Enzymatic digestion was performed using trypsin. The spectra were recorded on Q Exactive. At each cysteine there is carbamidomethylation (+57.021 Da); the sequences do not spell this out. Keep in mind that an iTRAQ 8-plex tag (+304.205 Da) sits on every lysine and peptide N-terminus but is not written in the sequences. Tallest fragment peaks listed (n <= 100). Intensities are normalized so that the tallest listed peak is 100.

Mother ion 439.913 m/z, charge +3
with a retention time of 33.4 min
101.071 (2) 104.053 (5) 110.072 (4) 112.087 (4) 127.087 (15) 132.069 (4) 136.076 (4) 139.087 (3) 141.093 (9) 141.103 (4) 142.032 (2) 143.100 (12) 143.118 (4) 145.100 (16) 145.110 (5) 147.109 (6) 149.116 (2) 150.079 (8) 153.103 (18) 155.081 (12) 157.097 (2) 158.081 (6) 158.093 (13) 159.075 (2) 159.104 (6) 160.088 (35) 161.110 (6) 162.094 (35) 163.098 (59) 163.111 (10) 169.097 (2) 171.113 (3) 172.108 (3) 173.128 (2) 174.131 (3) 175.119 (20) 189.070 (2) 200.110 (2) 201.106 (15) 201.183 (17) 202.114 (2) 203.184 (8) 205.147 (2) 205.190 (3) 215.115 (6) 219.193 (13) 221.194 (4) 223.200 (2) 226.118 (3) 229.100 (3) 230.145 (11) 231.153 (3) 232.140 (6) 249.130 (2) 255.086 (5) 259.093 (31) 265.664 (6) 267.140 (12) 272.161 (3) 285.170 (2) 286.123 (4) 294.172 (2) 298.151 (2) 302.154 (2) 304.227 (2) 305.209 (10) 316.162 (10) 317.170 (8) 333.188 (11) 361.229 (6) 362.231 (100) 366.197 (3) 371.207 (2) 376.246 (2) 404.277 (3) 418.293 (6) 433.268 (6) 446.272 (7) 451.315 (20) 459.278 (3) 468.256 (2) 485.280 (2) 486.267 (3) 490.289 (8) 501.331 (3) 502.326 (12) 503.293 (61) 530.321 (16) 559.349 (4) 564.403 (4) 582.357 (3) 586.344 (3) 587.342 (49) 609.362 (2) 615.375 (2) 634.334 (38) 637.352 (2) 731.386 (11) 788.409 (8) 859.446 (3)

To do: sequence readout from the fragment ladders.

Neutral mass 1316.717 Da (precursor m/z 439.913, 3+).

The y ions, taken from the C-terminus, build up from water plus a proton (19.018):
y1 175.119: +156.101 = R
y2 232.140: +57.021 = G
y3 333.188: +101.048 = T
y4 446.272: +113.084 = L/I
y5 503.293: +57.021 = G
y6 634.334: +131.041 = M
y7 731.386: +97.052 = P
y8 788.409: +57.023 = G
y9 859.446: +71.037 = A
MH+ - last y ion: 458.28 = a gap that could be G + P, after taking off the terminal +304.21

The b series is read from the N-terminus and starts from a proton (1.007):
b1 362.231: +361.224 = G with the terminal +304.21
b3 530.321: +168.090 = a gap that could be A + P
b4 587.342: +57.021 = G

Between the cleavages of b 362.231 and y 859.446, by the precursor mass: 97.05 = P

The matched sequence, GPAGPMGLTGR, has a theoretical mass of 1316.718 Da. The mass differences alone cannot distinguish L from I.

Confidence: 99%
Marked peaks: 175.119 (y1), 232.140 (y2), 333.188 (y3), 446.272 (y4), 503.293 (y5), 634.334 (y6), 731.386 (y7), 366.197 (y7^2), 788.409 (y8), 859.446 (y9), 362.231 (b1), 530.321 (b3), 587.342 (b4), 158.093 (y1-NH3), 215.115 (y2-NH3), 316.162 (y3-NH3), 485.280 (y5-H2O), 486.267 (y5-NH3), 502.326 (a3), 559.349 (a4), 127.087 (int GP-CO), 141.103 (int PA-CO), 143.118 (int GL-CO), 155.081 (int GP), 159.075 (int TG), 169.097 (int PA), 171.113 (int GL), 189.070 (int MG), 201.106 (int PM-CO), 226.118 (int PAG), 229.100 (int PM), 272.161 (int GLT), 286.123 (int GPM), 302.154 (int MGL), 104.053 (imm. M), 112.087 (imm. R-NH3)